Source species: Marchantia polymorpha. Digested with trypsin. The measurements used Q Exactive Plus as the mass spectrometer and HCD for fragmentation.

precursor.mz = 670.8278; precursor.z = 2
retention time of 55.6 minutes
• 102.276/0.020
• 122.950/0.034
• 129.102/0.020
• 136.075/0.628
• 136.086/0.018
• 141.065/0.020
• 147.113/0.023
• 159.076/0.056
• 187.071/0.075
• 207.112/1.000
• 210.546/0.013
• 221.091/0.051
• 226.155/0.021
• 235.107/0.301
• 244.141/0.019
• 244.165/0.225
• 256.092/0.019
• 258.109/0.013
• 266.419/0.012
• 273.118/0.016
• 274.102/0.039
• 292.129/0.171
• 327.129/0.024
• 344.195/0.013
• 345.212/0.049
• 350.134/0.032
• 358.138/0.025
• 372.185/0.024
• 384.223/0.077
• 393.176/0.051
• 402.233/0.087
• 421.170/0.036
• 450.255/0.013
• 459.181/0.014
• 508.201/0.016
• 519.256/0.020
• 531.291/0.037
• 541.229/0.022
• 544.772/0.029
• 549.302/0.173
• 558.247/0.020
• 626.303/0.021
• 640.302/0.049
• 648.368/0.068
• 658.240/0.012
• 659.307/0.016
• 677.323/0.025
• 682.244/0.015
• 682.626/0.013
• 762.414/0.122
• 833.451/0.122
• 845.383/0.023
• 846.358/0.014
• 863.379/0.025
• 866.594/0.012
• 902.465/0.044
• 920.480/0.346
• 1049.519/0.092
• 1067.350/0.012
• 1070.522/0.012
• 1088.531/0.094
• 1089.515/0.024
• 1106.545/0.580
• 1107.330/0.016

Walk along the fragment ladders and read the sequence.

With a charge of 2+, the precursor at m/z 670.8278 amounts to 1339.641 Da as a neutral molecule.

From the C-terminus, the y series, with water plus one proton (19.018) as its origin:
y1 147.113: +128.095 = K
y2 244.165: +97.052 = P
y3 345.212: +101.047 = T
y4 402.233: +57.021 = G
y5 549.302: +147.069 = F
y6 648.368: +99.066 = V
y7 762.414: +114.046 = N
y8 833.451: +71.037 = A
y9 920.480: +87.029 = S
y10 1049.519: +129.039 = E
y11 1106.545: +57.026 = G
Delta mass, final y ion to intact peptide (MH+): 234.10 = perhaps A + Y, or F + S, or H + P (order unknown)

b ions read from the N-terminal end; the starting point is a proton (1.007):
b2 235.107: +234.100 = perhaps A + Y, or F + S, or H + P (order unknown)
b3 292.129: +57.022 = G
b4 421.170: +129.041 = E
b5 508.201: +87.031 = S

So far the sequence reads (234.100 Da)GESANVFGTPK, with masses in place of the unread parts.

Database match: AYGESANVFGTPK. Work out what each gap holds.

AY weighs 234.100, for the gap of 234.100.
The whole peptide comes to 1339.641 Da, against 1339.641 measured.

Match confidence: very strong
Peaks accounted for: y1-H2O at 129.102, imm(Y) at 136.075, int(SA-H2O) at 141.065, y1 at 147.113, int(SA) at 159.076, int(GE) at 187.071, a2 at 207.112, int(YG) at 221.091, y2-H2O at 226.155, b2 at 235.107, y2 at 244.165, int(GES-H2O) at 256.092, int(SAN) at 273.118, int(GES) at 274.102, b3 at 292.129, y3 at 345.212, int(YGE) at 350.134, int(SANV) at 372.185, y4-H2O at 384.223, a4 at 393.176, y4 at 402.233, b4 at 421.170, b5 at 508.201, y5-H2O at 531.291, y11-H2O^2 at 544.772, y5 at 549.302, y12-H2O^2 at 626.303, y6 at 648.368, y7 at 762.414, y8 at 833.451, y9-H2O at 902.465, y9 at 920.480, y10 at 1049.519, y11-H2O at 1088.531, y11-NH3 at 1089.515, y11 at 1106.545